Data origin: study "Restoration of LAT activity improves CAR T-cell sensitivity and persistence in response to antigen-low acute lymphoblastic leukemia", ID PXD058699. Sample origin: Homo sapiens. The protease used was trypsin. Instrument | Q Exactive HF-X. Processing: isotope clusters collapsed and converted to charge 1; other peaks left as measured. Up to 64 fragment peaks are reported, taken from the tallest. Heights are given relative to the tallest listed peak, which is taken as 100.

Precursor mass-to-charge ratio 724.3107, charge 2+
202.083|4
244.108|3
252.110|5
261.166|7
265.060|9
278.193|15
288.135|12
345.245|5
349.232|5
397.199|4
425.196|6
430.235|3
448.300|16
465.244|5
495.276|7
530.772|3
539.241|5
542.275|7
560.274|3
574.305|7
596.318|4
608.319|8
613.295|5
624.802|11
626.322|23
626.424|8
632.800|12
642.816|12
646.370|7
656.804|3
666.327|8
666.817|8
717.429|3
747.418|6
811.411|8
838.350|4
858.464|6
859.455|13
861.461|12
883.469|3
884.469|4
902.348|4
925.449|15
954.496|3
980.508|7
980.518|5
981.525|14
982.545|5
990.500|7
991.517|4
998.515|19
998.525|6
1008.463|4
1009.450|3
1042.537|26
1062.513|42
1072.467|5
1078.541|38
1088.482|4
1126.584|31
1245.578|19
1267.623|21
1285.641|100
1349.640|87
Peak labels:
y2+: 278.19
y4+: 448.30
y7+: 811.41
y8+: 925.45
y9+: 1062.51
y10++: 560.27
y2-NH3+: 261.17
y7-CH4SO+: 747.42
y8-CH4SO+: 861.46
y9-CH4SO+: 998.52
y11-H2O++: 624.80
b3-H3PO4+: 288.14
b4-H3PO4+: 425.20
b5-H3PO4+: 539.24
b8-H3PO4+: 902.35
Suggested sequence: T(+79.97)FGHNTM(+15.99)DAVPR(+6.02), firm
Mods: phosphorylation on T1, oxidation on M7 and a heavy SILAC label on R12
Elemental formula: C51[13C]6H89N18O22PS
Calculated monoisotopic mass: 1446.6058 Da
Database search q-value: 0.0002
Stretches of unproven order: T1-F2, T6-D8, A9-V10, P11-R12